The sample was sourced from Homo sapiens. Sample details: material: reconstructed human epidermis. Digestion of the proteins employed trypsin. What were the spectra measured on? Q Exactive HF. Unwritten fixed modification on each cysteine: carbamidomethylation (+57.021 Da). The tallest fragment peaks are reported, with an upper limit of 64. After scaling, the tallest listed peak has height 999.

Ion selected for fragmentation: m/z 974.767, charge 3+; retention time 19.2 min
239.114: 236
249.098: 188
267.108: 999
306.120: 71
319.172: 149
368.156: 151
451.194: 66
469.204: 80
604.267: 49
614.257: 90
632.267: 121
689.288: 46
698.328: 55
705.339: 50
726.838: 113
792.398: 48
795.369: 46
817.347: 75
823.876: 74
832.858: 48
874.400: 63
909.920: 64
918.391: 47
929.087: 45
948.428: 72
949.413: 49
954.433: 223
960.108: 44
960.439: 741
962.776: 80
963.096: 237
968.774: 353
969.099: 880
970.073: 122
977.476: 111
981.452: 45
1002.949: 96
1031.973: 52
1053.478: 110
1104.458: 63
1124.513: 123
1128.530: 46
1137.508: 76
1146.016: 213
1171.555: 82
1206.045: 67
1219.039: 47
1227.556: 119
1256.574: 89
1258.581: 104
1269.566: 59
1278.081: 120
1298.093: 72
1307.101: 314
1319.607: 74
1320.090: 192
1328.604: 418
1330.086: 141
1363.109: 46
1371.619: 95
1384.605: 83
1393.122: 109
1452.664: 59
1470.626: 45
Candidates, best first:
  HETTYGQTGEATGHGHSGHGQSTQR[Deamidated]GSR - very likely, 90%
Mods: citrullination on R25; Molecular formula: C116H176N44O46; Theoretical neutral mass: 2921.2785 Da; Explained intensity: 72%; Backbone bonds with an ion: 19 of 27; Protein's organism: Homo sapiens; Observed mass: 2921.279 Da; Order taken from the database: G9-E10, G18-H19, G20-Q21, S22-R25, G26-R28
Ion assignments:
b2	267.108
parent-NH3³⁺	969.099
y9-NH3	960.439
y26²⁺	1328.604
a2	239.114
y23²⁺	1146.016
y26-NH3²⁺	1320.090
b2-H2O	249.098
b3	368.156
y3	319.172
b5	632.267
y25²⁺	1278.081
y24²⁺	1227.556
y14²⁺	726.838
y9	977.476
y21²⁺	1053.478
y27²⁺	1393.122
y12	1258.581
y20²⁺	1002.949
b5-H2O	614.257
y27-NH3²⁺	1384.605
y11	1171.555
b4	469.204
y23-NH3²⁺	1137.508
b7	817.347
y16²⁺	823.876
b4-H2O	451.194
y18²⁺	909.920
y17²⁺	874.400
b10	1104.458
y14	1452.664
y25-NH3²⁺	1269.566
y13²⁺	698.328
y7	792.398
b16²⁺	832.858
y24-NH3²⁺	1219.039
b8	918.391
b6	689.288
y15²⁺	795.369
b14	1470.626